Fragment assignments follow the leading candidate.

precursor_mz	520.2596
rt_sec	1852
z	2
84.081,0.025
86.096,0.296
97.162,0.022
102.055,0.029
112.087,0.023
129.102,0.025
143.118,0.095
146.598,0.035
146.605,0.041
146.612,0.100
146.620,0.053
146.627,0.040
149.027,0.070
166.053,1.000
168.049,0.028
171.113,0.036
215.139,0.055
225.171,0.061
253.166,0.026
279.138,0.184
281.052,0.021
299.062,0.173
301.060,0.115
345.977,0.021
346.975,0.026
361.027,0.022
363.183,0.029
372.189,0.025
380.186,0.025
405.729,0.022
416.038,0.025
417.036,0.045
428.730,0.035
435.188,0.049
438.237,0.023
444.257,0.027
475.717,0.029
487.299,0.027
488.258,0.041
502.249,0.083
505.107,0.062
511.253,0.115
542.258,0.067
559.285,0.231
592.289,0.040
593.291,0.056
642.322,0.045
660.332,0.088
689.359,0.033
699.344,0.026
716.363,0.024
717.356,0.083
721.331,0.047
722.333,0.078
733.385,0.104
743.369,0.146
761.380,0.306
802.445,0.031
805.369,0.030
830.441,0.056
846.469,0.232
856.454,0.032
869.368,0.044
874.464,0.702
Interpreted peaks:
  86.096 imm L/I
  102.055 y1-CH4SO
  112.087 imm R-NH3
  166.053 y1
  215.139 y2-CH4SO
  253.166 b2-NH3
  279.138 y2
  372.189 b7-H2O²⁺
  380.186 y3
  428.730 b8-H2O²⁺
  444.257 b4
  488.258 precursor-CH4SO²⁺
  511.253 precursor-H2O²⁺
  542.258 b5-NH3
  559.285 b5
  642.322 b6-H2O
  660.332 b6
  733.385 a7
  743.369 b7-H2O
  761.380 b7
  846.469 a8
  856.454 b8-H2O
  874.464 b8
Peptide call: RLSSDTTLM(ox)
Confidence: 99%
Close rivals: none
Calculated monoisotopic mass: 1038.5016 Da
Backbone bonds with an ion: 5 of 8
Protein match: Antigen peptide transporter 2 (TAP2, Q03519)
Organism: Homo sapiens
Precursor neutral mass: 1038.505 Da
Order not fixed by the main ion series: R1-S4

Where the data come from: The specimen is from Homo sapiens. Sample conditions: run type: fraction series; strain: SK-N-MC expressing HLA-A*02:01; material: cells; health: Ewing sarcoma; treatment: interferon gamma; dose: 100 IU/mL; time: 24 h; extract: HLA class I peptides (bb7.2 immunoprecipitation); fraction: 6. These are peptides measured without any protease digest. The instrument in this experiment was Orbitrap Fusion; ions were fragmented by HCD.